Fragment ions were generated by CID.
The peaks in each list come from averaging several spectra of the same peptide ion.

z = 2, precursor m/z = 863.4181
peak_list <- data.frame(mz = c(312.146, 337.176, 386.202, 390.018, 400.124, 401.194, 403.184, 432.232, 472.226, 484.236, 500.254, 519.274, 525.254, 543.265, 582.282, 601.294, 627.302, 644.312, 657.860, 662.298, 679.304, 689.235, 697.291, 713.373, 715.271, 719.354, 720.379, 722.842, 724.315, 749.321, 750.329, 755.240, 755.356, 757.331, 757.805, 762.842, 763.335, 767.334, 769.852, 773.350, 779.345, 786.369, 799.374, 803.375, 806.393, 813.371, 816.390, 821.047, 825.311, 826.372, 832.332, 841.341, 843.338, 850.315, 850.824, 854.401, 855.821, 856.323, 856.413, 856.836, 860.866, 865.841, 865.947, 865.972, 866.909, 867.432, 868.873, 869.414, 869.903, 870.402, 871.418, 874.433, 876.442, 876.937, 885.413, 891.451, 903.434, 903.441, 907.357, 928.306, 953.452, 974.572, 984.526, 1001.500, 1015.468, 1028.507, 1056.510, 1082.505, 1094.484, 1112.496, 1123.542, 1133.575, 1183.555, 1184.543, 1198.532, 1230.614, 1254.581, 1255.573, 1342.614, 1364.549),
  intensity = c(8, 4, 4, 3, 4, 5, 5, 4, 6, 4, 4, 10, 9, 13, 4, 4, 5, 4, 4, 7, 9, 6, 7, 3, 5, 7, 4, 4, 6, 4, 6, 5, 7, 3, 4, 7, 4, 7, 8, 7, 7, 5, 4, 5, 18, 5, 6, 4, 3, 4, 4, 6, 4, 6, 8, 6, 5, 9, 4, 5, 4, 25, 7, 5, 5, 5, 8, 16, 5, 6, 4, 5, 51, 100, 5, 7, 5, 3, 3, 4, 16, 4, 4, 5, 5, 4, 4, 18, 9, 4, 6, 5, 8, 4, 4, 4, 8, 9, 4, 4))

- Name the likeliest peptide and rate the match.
  1) ESLAAATEFSEAGSISR (confident)

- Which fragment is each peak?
  y5	519.274
y7 +EA	719.354
y8 +S	806.393
y9 +F	953.452
y10 +E	1082.505
y11 +T	1183.555
y12 +A	1254.581
y15²⁺ +LAA	755.356
b4	401.194
b5 +A	472.226
b6 +A	543.265
b7 +T	644.312
b8 +E	773.350
b3-H2O	312.146
b6-H2O	525.254
precursor-H2O²⁺	854.401
y11 iso1	1184.543
y12 iso1	1255.573